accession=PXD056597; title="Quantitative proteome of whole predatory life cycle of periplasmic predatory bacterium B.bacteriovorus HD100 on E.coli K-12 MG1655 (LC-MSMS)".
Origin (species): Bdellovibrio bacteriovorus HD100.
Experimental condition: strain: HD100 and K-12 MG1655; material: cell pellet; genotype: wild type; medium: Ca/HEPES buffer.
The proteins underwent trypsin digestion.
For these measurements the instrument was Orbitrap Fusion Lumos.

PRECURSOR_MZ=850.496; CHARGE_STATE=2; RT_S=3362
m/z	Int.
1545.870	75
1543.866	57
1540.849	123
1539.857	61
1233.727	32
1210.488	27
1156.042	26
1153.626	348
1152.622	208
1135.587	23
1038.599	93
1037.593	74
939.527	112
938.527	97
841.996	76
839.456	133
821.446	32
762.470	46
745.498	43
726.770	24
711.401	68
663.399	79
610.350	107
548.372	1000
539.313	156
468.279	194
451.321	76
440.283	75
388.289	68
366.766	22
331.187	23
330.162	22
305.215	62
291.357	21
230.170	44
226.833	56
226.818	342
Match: [TMTpro]-YAATQVVDPK[TMTpro] (firm, 99%)
Modifications: a TMTpro tag on the N-terminus and a TMTpro tag on K10
Theoretical neutral mass: 1698.9802 Da
Matched intensity: 66%
Cleavages seen: 9 of 9
Taxon: Bdellovibrio bacteriovorus
Residues whose order the peaks leave open: none
Fragment assignments:
m/z 305.22: cleaved tag
m/z 440.28: a1
m/z 451.32: y1
m/z 468.28: b1
m/z 539.31: b2
m/z 548.37: y2
m/z 610.35: b3
m/z 663.40: y3
m/z 711.40: b4
m/z 762.47: y4
m/z 821.45: b5-H2O
m/z 839.46: b5
m/z 842.00: prec-NH3(2+)
m/z 938.53: b6
m/z 939.53: b6 M+1
m/z 1037.59: b7
m/z 1038.60: b7 M+1
m/z 1135.59: b8-NH3
m/z 1152.62: b8